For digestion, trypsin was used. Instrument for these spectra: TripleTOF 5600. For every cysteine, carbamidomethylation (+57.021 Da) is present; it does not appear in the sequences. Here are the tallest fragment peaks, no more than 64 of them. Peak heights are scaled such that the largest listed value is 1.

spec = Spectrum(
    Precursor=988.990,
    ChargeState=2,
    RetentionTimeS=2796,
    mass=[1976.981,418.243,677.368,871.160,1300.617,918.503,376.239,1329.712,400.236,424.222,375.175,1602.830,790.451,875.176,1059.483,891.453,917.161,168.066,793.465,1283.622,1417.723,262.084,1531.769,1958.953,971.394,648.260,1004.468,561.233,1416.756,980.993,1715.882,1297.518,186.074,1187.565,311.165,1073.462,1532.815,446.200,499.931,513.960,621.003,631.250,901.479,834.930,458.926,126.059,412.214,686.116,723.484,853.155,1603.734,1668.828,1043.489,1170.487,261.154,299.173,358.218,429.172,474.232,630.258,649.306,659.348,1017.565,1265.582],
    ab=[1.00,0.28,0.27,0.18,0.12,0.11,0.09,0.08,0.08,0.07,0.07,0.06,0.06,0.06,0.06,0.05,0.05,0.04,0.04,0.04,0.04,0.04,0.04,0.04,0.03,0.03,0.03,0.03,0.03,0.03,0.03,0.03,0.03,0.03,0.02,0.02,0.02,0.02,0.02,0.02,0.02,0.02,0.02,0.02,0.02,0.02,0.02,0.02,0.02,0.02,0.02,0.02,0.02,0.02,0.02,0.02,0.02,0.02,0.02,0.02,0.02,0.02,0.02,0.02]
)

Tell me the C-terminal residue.
K = lysine.

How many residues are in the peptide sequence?
The peptide is 18 residues long.

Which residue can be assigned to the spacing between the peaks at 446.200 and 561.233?
The spacing comes out at 115.033. That corresponds to aspartate (D), residue mass 115.027.

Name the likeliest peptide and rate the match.
M[Oxidation]NIADSPTNVQLPGVYNK
Estimated probability: 99%
Could also be: none close

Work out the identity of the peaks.
* 261.15 = y2
* 424.22 = y3
* 677.37 = y6
* 790.45 = y7
* 918.50 = y8
* 1017.57 = y9
* 1329.71 = y12
* 1416.76 = y13
* 1531.77 = y14
* 1602.83 = y15
* 1715.88 = y16
* 262.08 = b2
* 375.18 = b3
* 446.20 = b4
* 561.23 = b5
* 648.26 = b6
* 1059.48 = b10
* 1300.62 = b12
* 901.48 = y8-NH3
* 429.17 = b4-NH3
* 630.26 = b6-H2O
* 631.25 = b6-NH3
* 1170.49 = b11-NH3
* 1976.98 = p
* 299.17 = NIA internal

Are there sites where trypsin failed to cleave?
Count: 0.